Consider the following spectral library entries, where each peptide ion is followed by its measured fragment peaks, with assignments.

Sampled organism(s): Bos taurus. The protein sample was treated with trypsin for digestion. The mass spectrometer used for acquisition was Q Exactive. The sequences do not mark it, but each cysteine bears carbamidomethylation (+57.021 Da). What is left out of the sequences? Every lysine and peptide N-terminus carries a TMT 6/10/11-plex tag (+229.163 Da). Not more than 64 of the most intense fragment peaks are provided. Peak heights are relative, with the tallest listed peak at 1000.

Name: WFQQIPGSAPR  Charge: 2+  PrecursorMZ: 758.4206
[101.071 77] "imm(Q)"
[110.071 205]
[112.087 44] "imm(R-17)"
[115.087 46]
[120.081 208] "imm(F)"
[133.043 99]
[136.076 202]
[155.082 38]
[158.092 39] "y1-17"
[159.091 69] "imm(W)"
[173.149 58]
[175.119 125] "y1"
[175.157 41]
[176.160 65]
[179.048 150]
[183.149 81]
[186.154 37]
[188.160 77]
[211.144 60]
[212.140 51]
[230.170 1000] "tag ion"
[237.167 46]
[242.114 53] "int PGS"
[248.181 272]
[255.145 188] "y2-17"
[272.172 95] "y2"
[280.095 152]
[295.140 67]
[312.192 38]
[313.151 70] "int PGSA"
[318.108 40]
[359.211 47]
[376.276 276]
[388.254 85] "a1"
[389.180 34]
[416.249 167] "b1"
[456.800 155]
[473.329 326]
[490.235 53]
[530.352 66]
[563.318 79] "b2"
[567.288 54] "y6-17"
[584.315 203] "y6"
[614.884 35]
[628.885 147]
[659.388 42]
[691.375 127] "b3"
[697.400 55] "y7"
[749.908 48] "p-17^2"
[784.955 45]
[791.440 53] "a4"
[819.435 225] "b4"
[825.456 34] "y8"
[826.473 48]
[835.481 97]
[878.027 43]
[892.024 52]
[904.531 38]
[932.518 151] "b5"
[953.520 71] "y9"
[1100.589 171] "y10"
[1286.669 63]
[1357.703 117]
[1358.704 238]
How sure: 99%

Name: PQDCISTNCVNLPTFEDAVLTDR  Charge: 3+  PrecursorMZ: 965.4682
[101.071 151] "imm(Q)"
[110.071 393]
[120.081 190] "imm(F)"
[133.043 220] "imm(C(cam))"
[136.075 305]
[138.055 271]
[155.082 88]
[159.091 200]
[168.065 109]
[171.112 150]
[175.118 462] "y1"
[183.113 92]
[199.108 149]
[201.123 101]
[204.086 221]
[216.098 98]
[230.170 693] "tag ion"
[242.113 97]
[248.180 186]
[274.092 120]
[374.153 94]
[376.275 413]
[391.194 113] "y3"
[473.329 255]
[490.235 88]
[504.275 111] "y4"
[508.254 108]
[570.308 212] "b3"
[602.375 151]
[607.788 150]
[632.814 101]
[637.303 132]
[653.291 203]
[655.319 113]
[674.382 242] "y6"
[730.338 245] "b4"
[735.384 114]
[789.404 124] "y7"
[815.419 99]
[816.388 162]
[819.479 460]
[823.413 148]
[834.459 127]
[843.423 380] "b5"
[881.401 239]
[917.493 97]
[918.448 122] "y8"
[922.480 253]
[930.454 214] "b6"
[935.511 223]
[956.533 93]
[1016.556 113]
[1034.574 174]
[1035.555 110]
[1065.518 100] "y9"
[1145.548 153] "b8"
[1166.574 166] "y10"
[1175.581 196]
[1176.063 199]
[1214.563 93]
[1263.621 1000] "y11"
[1265.608 132]
[1490.726 104]
[1491.721 109]
How sure: 99%

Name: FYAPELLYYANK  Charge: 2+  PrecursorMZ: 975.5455
[101.071 34]
[102.055 21] "imm(E)"
[110.071 128]
[120.081 122] "imm(F)"
[133.043 28]
[136.076 148] "imm(Y)"
[138.055 79]
[159.091 69]
[168.065 28]
[173.150 42]
[175.119 55]
[175.156 36]
[176.159 42]
[186.152 40]
[188.159 58]
[199.108 32] "int PE-28"
[204.086 34]
[226.119 22]
[227.102 135] "int PE"
[229.167 33]
[230.170 1000] "tag ion"
[248.180 159]
[274.092 21]
[298.140 23] "int APE"
[313.244 33]
[340.187 105] "int PEL"
[343.254 23]
[349.243 162] "a1"
[376.276 257] "y1"
[377.238 372] "b1"
[453.269 39] "int PELL"
[460.182 31]
[473.333 96]
[490.319 113] "y2"
[491.315 25]
[512.307 109] "a2"
[539.309 26]
[540.302 346] "b2"
[561.355 128] "y3"
[583.343 92] "a3"
[611.338 385] "b3"
[629.385 22]
[724.418 148] "y4"
[787.486 43]
[809.435 28] "a5"
[819.472 24]
[837.436 121] "b5"
[887.480 130] "y5"
[922.523 29] "a6"
[950.518 112] "b6"
[1000.567 71] "y6"
[1001.556 23]
[1063.603 76] "b7"
[1113.648 32] "y7"
[1226.667 68] "b8"
[1339.749 197] "y9"
[1389.723 29] "b9"
[1410.781 46] "y10"
[1573.839 34] "y11"
[1575.808 31]
[1721.907 21]
[1792.977 44]
[1794.961 65]
[1795.942 55]
How sure: 99%

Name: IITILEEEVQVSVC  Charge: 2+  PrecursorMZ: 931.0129
[101.071 215] "imm(Q)"
[102.055 367] "imm(E)"
[104.053 185]
[110.071 225]
[120.081 703]
[133.043 199] "imm(C(cam))"
[136.076 531]
[138.055 373]
[159.092 302]
[159.113 149]
[168.066 148]
[169.133 165]
[173.128 150]
[179.049 817] "y1"
[183.113 134]
[183.149 170]
[185.128 154]
[187.108 151]
[188.160 127]
[201.123 118]
[204.086 187]
[215.140 140]
[227.102 169]
[228.135 173]
[230.170 1000] "tag ion"
[241.081 119]
[243.133 138]
[248.181 349]
[259.091 332]
[278.115 131] "y2"
[280.166 523]
[290.117 114]
[297.157 118]
[298.176 181]
[331.218 164]
[343.254 139] "b1"
[376.275 901]
[392.280 158]
[403.706 264]
[412.715 137]
[413.214 146]
[430.287 151]
[452.233 147]
[456.339 138] "b2"
[456.802 239]
[461.242 165]
[473.331 378]
[517.778 133]
[521.824 117]
[557.386 233] "b3"
[586.349 132]
[670.470 406] "b4"
[760.423 120]
[783.554 398] "b5"
[806.411 117]
[818.487 143]
[824.416 589]
[912.604 297] "b6"
[970.496 145]
[1034.556 120]
[1041.628 227]
[1121.567 132]
[1170.680 376] "b8"
[1269.741 176] "b9"
How sure: 99%

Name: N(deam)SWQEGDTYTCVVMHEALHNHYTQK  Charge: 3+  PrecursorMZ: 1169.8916
[109.028 88]
[110.071 304] "imm(H)"
[125.059 72]
[133.043 99] "imm(C(cam))"
[133.086 204]
[136.075 168] "imm(Y)"
[138.055 295]
[153.055 159]
[168.065 83]
[171.065 97]
[175.096 86]
[185.081 89]
[197.081 108]
[204.087 126]
[215.091 95]
[230.170 671] "tag ion"
[248.180 245]
[252.111 88] "int HN"
[259.117 140]
[273.212 131]
[303.145 118]
[345.197 1000] "b1"
[347.169 98]
[376.275 278] "y1"
[398.149 79] "int MHE"
[432.228 72] "b2"
[473.327 156]
[504.335 84] "y2"
[574.756 85]
[605.383 223] "y3"
[693.419 118]
[746.372 96] "b4"
[768.449 221] "y4"
[803.915 93] "y11^2"
[853.484 69]
[875.406 131] "b5"
[891.015 74]
[905.508 224] "y5"
[1019.539 183] "y6"
[1047.452 173] "b7"
[1053.064 99]
[1071.849 72]
[1084.458 72] "b16^2"
[1096.422 82]
[1119.989 120] "b17^2"
[1148.519 92] "b8"
[1156.605 208] "y7"
[1157.584 94]
[1158.558 68]
[1161.557 69]
[1163.892 79] "p-18^3"
[1164.209 187] "p-17^3"
[1164.854 215]
[1176.532 105] "b18^2"
[1231.105 67] "y18^2"
[1269.677 82] "y8"
[1311.552 87] "b9"
[1340.708 69] "y9"
[1582.206 190] "y24^2"
[1606.806 80] "y11"
[1671.676 86]
[1676.821 73]
[1677.257 96]
[1770.761 115] "b13"
How sure: 99%